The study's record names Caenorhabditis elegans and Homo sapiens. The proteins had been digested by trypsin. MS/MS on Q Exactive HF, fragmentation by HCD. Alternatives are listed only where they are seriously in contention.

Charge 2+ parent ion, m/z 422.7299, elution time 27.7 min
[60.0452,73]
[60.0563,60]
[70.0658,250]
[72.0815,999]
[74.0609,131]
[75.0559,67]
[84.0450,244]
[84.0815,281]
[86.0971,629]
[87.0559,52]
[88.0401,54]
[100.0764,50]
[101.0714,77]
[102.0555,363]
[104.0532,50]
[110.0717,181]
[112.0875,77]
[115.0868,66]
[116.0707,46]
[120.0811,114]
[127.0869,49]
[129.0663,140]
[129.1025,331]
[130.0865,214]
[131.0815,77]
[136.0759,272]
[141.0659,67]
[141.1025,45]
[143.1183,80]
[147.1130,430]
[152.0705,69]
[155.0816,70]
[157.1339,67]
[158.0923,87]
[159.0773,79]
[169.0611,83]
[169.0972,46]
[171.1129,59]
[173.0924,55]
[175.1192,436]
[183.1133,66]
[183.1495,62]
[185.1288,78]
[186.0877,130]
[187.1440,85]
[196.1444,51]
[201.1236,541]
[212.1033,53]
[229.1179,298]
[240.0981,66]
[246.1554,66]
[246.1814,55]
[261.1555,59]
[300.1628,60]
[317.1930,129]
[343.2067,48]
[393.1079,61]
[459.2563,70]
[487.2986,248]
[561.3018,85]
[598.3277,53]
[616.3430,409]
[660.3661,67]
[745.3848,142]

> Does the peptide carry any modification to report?
No, none.

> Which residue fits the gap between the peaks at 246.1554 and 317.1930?
Taking the difference yields 71.0376, in agreement with alanine (A), residue mass 71.0371.

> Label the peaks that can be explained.
175.1192 (y1 +R), 246.1554 (y2 +A), 317.1930 (y3 +A), 487.2986 (y5 +GL), 616.3430 (y6 +E), 745.3848 (y7 +E), 229.1179 (b2 +VE), 158.0923 (y1-NH3), 300.1628 (y3-NH3), 598.3277 (y6-H2O), 201.1236 (a2), 143.1183 (internal GL-CO), 157.1339 (internal LA-CO), 171.1129 (internal GL), 185.1288 (internal LA), 72.0815 (imm(V)), 84.0450 (imm(E-H2O)), 86.0971 (imm(L/I)), 102.0555 (imm(E)), 112.0875 (imm(R-NH3))

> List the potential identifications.
VEEGLAAR (99%)

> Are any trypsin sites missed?
There are none.

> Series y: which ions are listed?
y1, y2, y3, y5, y6 and y7.

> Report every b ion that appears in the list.
b2.

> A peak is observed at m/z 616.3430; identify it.
The ion observed at m/z 616.3430 is y6. It represents the last 6 residues (EGLAAR), charge 1+.